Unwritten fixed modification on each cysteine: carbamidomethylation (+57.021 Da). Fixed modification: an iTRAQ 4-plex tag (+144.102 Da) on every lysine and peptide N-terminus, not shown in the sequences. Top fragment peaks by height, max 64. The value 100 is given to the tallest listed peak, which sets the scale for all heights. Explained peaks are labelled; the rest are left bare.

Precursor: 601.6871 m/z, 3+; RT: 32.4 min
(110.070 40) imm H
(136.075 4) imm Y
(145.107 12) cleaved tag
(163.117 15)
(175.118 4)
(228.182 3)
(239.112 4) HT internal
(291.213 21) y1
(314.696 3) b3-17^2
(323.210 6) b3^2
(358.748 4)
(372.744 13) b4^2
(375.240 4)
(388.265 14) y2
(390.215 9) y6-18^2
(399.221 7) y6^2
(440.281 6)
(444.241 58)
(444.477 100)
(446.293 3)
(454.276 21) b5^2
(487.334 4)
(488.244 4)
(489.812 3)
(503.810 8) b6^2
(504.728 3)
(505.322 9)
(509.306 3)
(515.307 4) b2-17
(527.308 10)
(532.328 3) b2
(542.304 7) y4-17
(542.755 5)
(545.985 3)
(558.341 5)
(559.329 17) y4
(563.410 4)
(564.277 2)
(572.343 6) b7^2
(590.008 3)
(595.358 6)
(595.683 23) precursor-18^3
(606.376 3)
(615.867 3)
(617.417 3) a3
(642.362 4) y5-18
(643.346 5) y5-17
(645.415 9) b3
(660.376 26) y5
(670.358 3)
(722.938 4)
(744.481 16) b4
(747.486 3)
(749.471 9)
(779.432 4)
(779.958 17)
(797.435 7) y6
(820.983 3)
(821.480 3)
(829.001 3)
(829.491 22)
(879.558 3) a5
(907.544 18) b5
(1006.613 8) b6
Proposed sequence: DKLVYVHTNGPK
Confidence in the match: 99%
Molecular formula: C74[13C]9H135N20[15N]3O21; Theoretical neutral mass: 1802.0416 Da; Share of listed intensity explained: 49%; Backbone bonds with an ion: 9 of 11; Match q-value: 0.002; Protein: ATP-dependent RNA helicase DHX30 (DHX30, Q7L2E3); Residues: 72-83; Order taken from the database: D1-K2, N9-G10

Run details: The origin of the sample is Homo sapiens. Digestion was done with trypsin. These spectra were measured on LTQ Orbitrap Velos.